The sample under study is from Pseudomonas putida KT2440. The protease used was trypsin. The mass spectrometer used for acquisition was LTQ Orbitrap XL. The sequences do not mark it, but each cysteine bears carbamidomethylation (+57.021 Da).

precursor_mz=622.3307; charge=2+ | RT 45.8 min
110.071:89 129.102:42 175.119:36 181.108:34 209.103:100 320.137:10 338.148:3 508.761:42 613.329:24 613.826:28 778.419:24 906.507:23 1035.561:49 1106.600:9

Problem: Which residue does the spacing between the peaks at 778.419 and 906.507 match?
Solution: Between the peaks lies a gap of 128.088, matching lysine (K), for which the residue mass is 128.095.

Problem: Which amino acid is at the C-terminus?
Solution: Arginine [R].

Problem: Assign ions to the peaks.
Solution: {"175.119": "y1 +R", "778.419": "y7", "906.507": "y8 +K", "1035.561": "y9 +E", "1106.600": "y10 +A", "209.103": "b2 +HA", "338.148": "b3 +E", "320.137": "b3-H2O", "181.108": "a2", "613.329": "precursor-H2O++", "613.826": "precursor-NH3++", "110.071": "H immonium"}

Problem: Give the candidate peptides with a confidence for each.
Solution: HAEKNGFSVVR
How sure: very strong

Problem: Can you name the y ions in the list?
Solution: y1, y7, y8, y9 and y10.

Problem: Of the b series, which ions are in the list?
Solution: b2 and b3.